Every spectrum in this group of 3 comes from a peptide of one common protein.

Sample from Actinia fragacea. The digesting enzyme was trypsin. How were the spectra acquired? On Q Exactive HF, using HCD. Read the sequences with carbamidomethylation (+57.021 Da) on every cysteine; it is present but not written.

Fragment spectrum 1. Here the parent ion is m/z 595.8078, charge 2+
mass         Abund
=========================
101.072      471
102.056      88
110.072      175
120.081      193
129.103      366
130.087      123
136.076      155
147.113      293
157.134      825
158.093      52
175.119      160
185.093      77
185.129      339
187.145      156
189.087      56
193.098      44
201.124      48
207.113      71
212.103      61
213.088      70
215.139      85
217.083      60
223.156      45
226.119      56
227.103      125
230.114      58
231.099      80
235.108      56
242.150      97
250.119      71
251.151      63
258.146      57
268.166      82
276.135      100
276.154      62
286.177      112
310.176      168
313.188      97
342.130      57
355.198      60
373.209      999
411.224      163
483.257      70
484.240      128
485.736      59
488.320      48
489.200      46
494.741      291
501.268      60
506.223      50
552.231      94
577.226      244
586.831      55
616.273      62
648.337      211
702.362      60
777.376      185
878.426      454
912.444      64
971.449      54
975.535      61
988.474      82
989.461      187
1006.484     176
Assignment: ALQTEFQPEK [confident, 99%]
Identified fragments: 101.072 -> immonium Q, 102.056 -> immonium E, 120.081 -> immonium F, 129.103 -> y1-H2O, 130.087 -> y1-NH3, 147.113 -> y1, 157.134 -> a2, 185.129 -> b2, 212.103 -> QT-H2O internal, 213.088 -> TE-H2O internal, 226.119 -> QP internal, 227.103 -> PE internal, 230.114 -> QT internal, 231.099 -> TE internal, 242.150 -> LQ internal, 258.146 -> y2-H2O, 276.135 -> FQ internal, 276.154 -> y2, 313.188 -> b3, 355.198 -> y3-H2O, 373.209 -> y3, 483.257 -> y4-H2O, 484.240 -> y4-NH3, 494.741 -> y8-H2O²⁺, 501.268 -> y4, 506.223 -> QTEF internal, 648.337 -> y5, 777.376 -> y6, 878.426 -> y7, 988.474 -> y8-H2O, 989.461 -> y8-NH3, 1006.484 -> y8

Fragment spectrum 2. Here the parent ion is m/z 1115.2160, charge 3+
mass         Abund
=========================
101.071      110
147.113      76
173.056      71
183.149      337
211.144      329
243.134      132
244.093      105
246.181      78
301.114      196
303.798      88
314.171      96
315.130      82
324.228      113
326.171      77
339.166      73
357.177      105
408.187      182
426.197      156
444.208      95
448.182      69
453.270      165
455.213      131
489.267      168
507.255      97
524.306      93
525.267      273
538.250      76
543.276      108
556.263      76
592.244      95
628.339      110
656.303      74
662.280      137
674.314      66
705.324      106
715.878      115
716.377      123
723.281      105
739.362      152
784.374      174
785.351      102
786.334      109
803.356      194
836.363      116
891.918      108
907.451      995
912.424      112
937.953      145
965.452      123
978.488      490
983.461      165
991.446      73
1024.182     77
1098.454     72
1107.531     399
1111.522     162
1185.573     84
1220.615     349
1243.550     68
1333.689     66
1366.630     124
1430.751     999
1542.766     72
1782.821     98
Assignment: ELNSVMEPVEETLDQAQPILEAPASYGADVK [confident, 99%]
Identified fragments: 101.071 -> immonium Q, 147.113 -> y1, 183.149 -> PI-CO internal, 211.144 -> PI internal, 243.134 -> b2, 244.093 -> DQ internal, 246.181 -> y2, 314.171 -> LEA internal, 315.130 -> DQA internal, 324.228 -> PIL internal, 326.171 -> EPV internal, 339.166 -> b3-H2O, 357.177 -> b3, 426.197 -> b4-H2O, 444.208 -> b4, 453.270 -> PILE internal, 455.213 -> EPVE internal, 489.267 -> y5, 524.306 -> PILEA internal, 525.267 -> b5-H2O, 543.276 -> b5, 556.263 -> PVEET internal, 656.303 -> b6-H2O, 674.314 -> b6, 715.878 -> y14²⁺, 716.377 -> y14²⁺ iso1, 739.362 -> y7, 785.351 -> b7-H2O, 786.334 -> b7-NH3, 803.356 -> b7, 907.451 -> y9, 978.488 -> y10, 1107.531 -> y11, 1220.615 -> y12, 1333.689 -> y13, 1430.751 -> y14

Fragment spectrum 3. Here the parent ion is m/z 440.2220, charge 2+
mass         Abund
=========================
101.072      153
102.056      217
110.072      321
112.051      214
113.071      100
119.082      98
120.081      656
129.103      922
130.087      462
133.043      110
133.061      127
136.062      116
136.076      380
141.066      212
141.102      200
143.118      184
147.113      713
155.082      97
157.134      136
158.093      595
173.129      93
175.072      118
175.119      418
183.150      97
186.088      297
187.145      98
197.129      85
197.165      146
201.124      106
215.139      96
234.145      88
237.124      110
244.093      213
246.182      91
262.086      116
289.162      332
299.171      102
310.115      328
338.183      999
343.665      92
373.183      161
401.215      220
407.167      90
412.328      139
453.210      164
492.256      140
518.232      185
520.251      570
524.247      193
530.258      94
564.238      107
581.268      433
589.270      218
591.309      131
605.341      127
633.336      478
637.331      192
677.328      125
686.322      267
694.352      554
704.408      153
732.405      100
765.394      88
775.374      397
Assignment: NALQDYR [confident, 99%]
Identified fragments: 101.072 -> immonium Q, 136.076 -> immonium Y, 158.093 -> a2, 175.119 -> y1, 186.088 -> b2, 299.171 -> b3, 338.183 -> y2, 453.210 -> y3, 524.247 -> b5-H2O, 564.238 -> y4-NH3, 581.268 -> y4, 677.328 -> y5-NH3, 694.352 -> y5, 765.394 -> y6

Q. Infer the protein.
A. Nesprin-1-like (LOC116308019, A0A6P8J3K3, Actinia tenebrosa).